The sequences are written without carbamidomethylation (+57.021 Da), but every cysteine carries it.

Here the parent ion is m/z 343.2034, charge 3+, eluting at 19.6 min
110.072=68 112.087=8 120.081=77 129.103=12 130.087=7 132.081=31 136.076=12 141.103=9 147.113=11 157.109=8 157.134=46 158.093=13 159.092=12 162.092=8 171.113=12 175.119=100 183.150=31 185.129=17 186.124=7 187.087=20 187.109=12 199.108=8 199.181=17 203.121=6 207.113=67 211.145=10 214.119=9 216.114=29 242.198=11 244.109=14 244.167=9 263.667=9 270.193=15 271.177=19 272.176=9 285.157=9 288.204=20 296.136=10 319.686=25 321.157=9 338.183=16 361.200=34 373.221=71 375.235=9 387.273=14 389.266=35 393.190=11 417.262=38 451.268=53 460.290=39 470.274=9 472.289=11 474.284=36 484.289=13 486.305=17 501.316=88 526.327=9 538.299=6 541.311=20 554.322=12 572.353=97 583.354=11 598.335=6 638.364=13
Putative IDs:
#1 RIFHLWR | confident, 98%
Molecular formula: C50H74N16O8 | Calculated mass: 1026.5876 Da | Matched intensity: 32% | Backbone bonds with an ion: 5 of 6 | From protein: Unconventional myosin-Ib (MYO1B, O43795) | Precursor neutral mass: 1026.588 Da | Residues the ladder does not order: R1-I2
Peak labels: Imm-H at 110.072, Imm-R-NH3 at 112.087, Imm-F at 120.081, y1-H2O at 157.109, y1-NH3 at 158.093, Imm-W at 159.092, y1 at 175.119, a2 at 242.198, b2 at 270.193, y2 at 361.200, a3 at 389.266, b3 at 417.262, y3 at 474.284, a4 at 526.327, b4 at 554.322

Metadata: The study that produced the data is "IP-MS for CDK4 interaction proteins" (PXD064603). The sample material stems from Homo sapiens. Conditions of this sample: strain: HEK-293T; material: cells; genotype: Flag-CDK4 overexpression; treatment: anti-Flag immunoprecipitation; time: 48 h after transfection; extract: Flag M2-agarose pull-down, SDS-PAGE. Digestion of the proteins employed trypsin. Data were collected with HCD fragmentation on Orbitrap Fusion Lumos.